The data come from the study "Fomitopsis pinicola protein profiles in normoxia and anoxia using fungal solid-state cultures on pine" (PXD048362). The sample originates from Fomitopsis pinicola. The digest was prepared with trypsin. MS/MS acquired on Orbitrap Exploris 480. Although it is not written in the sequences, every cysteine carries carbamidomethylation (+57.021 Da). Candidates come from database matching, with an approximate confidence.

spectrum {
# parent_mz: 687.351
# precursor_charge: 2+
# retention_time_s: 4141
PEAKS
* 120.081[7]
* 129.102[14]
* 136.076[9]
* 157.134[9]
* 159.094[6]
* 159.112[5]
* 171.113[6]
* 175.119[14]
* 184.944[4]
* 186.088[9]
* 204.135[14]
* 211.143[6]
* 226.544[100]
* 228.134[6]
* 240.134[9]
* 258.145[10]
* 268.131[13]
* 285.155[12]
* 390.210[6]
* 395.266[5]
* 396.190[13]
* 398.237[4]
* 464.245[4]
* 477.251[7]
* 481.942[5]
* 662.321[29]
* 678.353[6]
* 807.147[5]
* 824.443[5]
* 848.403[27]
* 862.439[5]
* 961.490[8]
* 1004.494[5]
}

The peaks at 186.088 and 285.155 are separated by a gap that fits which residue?
The distance between the peaks is 99.067, which fits the residue mass of valine (V), 99.068.

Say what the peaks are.
- 204.135: y2 +GK
- 390.210: y3 +W
- 477.251: y4 +S
- 662.321: y7 +GGA
- 848.403: y8 +W
- 961.490: y9 +L
- 186.088: b2 +QG
- 285.155: b3 +V
- 129.102: y1-H2O
- 268.131: b3-NH3
- 396.190: b4-NH3
- 678.353: prec-H2O^2+
- 398.237: internal-GVQL
- 159.094: immonium W

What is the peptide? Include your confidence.
QGVQLWGGASWGK
Confidence: secure, 99%

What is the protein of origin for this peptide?
Eukaryotic translation initiation factor 3 subunit B (PRT1, A0A165R5J3, Daedalea quercina), residues 210 to 222 (shared; other genes: 1).

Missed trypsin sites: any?
No, none.

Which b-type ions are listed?
b2 and b3.